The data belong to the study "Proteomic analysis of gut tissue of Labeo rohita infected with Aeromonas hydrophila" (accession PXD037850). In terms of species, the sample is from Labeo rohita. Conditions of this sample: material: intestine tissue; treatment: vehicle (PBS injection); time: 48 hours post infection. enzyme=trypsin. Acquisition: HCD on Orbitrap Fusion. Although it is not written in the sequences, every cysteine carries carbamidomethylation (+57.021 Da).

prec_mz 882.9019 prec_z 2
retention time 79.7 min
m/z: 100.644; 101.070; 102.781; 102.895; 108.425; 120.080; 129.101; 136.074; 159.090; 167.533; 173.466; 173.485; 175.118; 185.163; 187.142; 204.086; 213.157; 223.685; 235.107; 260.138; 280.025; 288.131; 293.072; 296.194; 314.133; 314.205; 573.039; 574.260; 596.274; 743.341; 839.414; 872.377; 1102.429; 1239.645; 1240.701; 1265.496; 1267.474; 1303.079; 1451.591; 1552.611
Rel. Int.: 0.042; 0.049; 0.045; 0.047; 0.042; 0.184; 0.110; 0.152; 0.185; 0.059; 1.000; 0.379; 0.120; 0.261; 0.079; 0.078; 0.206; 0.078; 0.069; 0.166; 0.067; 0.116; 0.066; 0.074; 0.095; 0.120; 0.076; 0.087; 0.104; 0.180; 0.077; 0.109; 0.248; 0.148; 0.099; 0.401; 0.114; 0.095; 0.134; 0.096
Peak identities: imm F = 120.080; imm Y = 136.074; imm W = 159.090; y1 = 175.118; a2 = 185.163; b2 = 213.157; int TW-CO = 260.138; int TW = 288.131; b3-H2O = 296.194; b3 = 314.205; y5 = 596.274; y6 = 743.341; y7 = 872.377; y9 = 1102.429; y10 = 1265.496; y11 = 1451.591; y12 = 1552.611
Proposed peptide: LVTWYDN[Deamidated]EFGYSNR - 0.95
Modified residues: deamidation on N7
Chemical formula: C81H109N19O26
Calculated mass: 1763.7791 Da
Mass error: +5.7 ppm
Matched intensity: 49%
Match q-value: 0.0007
Observed mass: 1763.789 Da
Order not shown by the fragments: L1-V2, D6-N7, G10-N13